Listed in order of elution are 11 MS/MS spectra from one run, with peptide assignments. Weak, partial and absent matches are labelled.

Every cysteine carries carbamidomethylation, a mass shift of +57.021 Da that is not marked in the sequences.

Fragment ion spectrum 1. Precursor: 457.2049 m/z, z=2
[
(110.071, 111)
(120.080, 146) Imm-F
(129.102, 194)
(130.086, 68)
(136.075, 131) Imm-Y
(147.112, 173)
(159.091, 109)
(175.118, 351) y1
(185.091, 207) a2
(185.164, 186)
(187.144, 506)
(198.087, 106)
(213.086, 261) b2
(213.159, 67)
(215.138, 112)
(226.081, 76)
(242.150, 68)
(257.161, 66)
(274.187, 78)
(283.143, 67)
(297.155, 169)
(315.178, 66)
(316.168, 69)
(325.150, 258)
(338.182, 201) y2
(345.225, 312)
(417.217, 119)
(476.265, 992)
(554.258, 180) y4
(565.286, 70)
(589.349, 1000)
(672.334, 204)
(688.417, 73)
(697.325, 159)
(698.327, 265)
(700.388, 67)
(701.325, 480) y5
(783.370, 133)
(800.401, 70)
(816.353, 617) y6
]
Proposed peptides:
- PDFSEYR (confidence 98%)
Precursor mass error: -2.7 ppm; Explained intensity: 30%; Bond coverage: 5 of 6; Cleavage: one end was not made by the enzyme; Order not fixed by the main ion series: S4-E5

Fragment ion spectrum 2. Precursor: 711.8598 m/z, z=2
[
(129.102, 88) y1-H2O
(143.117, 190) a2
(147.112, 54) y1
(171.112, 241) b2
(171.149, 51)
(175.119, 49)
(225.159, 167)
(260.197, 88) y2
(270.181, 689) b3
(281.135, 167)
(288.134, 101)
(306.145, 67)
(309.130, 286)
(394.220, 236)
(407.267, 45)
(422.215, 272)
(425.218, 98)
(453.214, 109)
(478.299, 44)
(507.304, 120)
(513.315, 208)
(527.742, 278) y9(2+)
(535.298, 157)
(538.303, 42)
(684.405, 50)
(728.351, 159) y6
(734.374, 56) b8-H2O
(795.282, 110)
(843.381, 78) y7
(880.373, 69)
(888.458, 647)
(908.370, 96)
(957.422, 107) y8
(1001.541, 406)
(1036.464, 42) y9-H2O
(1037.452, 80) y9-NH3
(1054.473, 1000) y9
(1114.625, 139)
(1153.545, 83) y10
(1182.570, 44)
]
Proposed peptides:
- GIVVPNDGNCHLK (confidence 99%)
Precursor mass error: -2.4 ppm; Explained intensity: 46%; Bond coverage: 8 of 12; Cleavage: one end was not made by the enzyme; Order not fixed by the main ion series: G1-I2, G8-H11

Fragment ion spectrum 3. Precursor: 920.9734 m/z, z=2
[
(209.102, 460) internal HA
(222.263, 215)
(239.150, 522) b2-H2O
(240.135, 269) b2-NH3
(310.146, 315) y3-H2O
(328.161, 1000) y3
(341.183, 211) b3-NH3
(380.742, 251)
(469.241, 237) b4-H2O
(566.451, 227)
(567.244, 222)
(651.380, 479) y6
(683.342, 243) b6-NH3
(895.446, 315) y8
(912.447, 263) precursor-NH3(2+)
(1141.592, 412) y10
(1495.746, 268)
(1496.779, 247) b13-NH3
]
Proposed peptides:
- QKTENVFVDEPLIHAT (confidence 90%)
Precursor mass error: -2.4 ppm; Explained intensity: 81%; Bond coverage: 4 of 15; Cleavage: one end was not made by the enzyme; Order not fixed by the main ion series: Q1-V6, F7-V8, D9-E10, P11-I13, H14-T16

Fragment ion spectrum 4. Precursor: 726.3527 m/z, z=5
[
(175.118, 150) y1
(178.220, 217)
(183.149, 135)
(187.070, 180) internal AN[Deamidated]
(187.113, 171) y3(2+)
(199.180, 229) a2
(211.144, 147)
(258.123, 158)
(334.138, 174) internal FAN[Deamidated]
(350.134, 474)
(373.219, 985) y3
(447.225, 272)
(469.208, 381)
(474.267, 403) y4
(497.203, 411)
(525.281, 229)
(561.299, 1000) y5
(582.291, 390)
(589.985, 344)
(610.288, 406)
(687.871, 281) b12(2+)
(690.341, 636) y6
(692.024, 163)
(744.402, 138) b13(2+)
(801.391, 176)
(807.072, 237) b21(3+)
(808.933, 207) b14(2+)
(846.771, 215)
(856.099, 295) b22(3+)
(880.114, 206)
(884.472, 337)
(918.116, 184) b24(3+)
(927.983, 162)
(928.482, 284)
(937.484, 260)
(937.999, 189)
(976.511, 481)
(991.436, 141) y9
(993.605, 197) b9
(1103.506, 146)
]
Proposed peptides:
- LLRPSLAELHDELEKEPFEDGFAN[Deamidated]GEESTPTR (confidence 40%)

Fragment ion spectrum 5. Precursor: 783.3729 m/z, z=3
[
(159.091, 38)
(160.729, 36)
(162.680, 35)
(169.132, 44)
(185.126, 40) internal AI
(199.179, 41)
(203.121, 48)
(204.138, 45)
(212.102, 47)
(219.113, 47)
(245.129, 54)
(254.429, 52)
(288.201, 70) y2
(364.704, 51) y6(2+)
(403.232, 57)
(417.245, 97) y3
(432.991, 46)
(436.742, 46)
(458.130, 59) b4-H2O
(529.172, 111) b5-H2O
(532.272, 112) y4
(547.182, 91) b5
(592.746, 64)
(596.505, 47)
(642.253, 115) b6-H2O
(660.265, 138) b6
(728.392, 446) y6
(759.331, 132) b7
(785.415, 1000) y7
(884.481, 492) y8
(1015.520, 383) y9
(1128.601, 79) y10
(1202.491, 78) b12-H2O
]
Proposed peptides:
- EGCEAIVDTGTSLMVGPVDEVR[Methyl] (confidence 50%)
- EGCEAIVDTGTSLMVGPVDE[Methyl]VR (confidence 30%)
- EGCEAIVDTGTSLMVGPVD[Methyl]EVR (confidence 10%)

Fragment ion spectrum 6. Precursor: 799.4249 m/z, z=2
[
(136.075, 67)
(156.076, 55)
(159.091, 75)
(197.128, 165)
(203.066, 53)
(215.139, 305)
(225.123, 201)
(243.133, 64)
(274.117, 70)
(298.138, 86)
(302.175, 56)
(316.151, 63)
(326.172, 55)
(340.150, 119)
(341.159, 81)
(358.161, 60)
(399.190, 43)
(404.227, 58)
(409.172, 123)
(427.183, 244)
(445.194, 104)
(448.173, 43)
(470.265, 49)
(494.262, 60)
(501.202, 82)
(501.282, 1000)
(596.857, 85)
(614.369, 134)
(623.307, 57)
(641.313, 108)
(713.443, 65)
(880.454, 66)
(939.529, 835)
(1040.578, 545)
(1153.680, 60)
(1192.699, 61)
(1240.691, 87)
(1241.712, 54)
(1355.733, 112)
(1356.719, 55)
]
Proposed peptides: no reliable match

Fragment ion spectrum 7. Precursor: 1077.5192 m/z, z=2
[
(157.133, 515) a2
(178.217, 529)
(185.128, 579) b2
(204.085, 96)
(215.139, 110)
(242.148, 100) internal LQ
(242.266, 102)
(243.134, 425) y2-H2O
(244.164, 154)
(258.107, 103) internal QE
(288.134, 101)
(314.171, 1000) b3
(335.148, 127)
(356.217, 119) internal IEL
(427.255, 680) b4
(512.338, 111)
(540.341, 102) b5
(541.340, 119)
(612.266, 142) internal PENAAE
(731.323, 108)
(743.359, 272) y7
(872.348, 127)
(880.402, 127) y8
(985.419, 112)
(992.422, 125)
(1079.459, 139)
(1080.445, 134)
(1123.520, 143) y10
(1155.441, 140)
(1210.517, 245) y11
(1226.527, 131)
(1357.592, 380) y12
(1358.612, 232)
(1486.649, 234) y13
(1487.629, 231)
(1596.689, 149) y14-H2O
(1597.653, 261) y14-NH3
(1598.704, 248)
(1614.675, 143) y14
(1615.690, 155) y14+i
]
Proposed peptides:
- AIELLQEFSDQHPENAAEI (confidence 99%)
Precursor mass error: -1.8 ppm; Explained intensity: 65%; Bond coverage: 10 of 18; Cleavage: one end was not made by the enzyme; Order not fixed by the main ion series: A1-I2, D10-Q11, P13-I19

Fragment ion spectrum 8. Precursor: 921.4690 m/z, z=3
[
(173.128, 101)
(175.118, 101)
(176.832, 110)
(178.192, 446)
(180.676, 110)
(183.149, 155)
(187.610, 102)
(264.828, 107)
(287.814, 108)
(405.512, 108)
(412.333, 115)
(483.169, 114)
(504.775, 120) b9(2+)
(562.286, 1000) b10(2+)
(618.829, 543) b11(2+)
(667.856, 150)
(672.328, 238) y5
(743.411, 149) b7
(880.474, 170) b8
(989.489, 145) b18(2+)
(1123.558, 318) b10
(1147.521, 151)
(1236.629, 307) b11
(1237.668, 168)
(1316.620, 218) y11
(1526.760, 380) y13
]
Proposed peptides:
- YIRPGGVHQDLPLGLMDDIYQFSK (confidence 90%)
Precursor mass error: -1.7 ppm; Explained intensity: 63%; Bond coverage: 8 of 23; Cleavage: one end was not made by the enzyme; Order not fixed by the main ion series: Y1-V7, P12-L13, G14-D18, Y20-K24

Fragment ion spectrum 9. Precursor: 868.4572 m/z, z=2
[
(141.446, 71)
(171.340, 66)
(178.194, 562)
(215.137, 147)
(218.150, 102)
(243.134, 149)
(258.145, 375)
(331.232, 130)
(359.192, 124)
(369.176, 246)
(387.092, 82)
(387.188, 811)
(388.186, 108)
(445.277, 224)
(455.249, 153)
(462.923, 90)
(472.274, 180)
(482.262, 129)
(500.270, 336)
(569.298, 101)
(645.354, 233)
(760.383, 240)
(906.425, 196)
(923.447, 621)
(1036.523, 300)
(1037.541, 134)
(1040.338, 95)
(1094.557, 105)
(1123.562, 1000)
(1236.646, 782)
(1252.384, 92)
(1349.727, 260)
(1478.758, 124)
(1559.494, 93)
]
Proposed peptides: not identified

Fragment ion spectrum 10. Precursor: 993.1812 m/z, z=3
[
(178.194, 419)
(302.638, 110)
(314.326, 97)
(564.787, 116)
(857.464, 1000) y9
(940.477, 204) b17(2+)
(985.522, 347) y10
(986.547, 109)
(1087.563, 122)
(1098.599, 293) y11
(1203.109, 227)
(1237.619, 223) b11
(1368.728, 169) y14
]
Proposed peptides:
- DVNLRPEQLGDICVGNVLQPGAGAIMAR[Methyl] (confidence 35%)

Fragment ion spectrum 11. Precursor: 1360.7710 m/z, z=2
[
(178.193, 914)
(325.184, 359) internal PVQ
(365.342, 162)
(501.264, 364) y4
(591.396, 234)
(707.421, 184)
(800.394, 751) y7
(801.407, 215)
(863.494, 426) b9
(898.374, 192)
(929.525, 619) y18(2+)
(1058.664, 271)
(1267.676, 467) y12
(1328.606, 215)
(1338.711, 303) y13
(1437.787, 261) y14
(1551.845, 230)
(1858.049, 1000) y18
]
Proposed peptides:
- VAVAPTPVQPPIIVAPVATVPAMPQEK (confidence 60%)

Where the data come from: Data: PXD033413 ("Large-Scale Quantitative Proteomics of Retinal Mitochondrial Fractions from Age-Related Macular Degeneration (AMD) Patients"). Biological source: Homo sapiens. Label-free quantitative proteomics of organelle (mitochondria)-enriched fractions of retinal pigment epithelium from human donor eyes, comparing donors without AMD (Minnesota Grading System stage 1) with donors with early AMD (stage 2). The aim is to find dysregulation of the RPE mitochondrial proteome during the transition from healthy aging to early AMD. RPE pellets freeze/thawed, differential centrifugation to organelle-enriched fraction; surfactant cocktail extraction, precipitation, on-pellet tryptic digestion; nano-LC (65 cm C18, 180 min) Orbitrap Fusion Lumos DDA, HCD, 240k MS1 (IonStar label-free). Conditions of this sample: material: retinal pigment epithelium, organelle-enriched fraction; clinical group: early AMD (Minnesota Grading System stage 2). Cleavage enzyme: trypsin. Measurements were performed with Orbitrap Fusion Lumos as the instrument.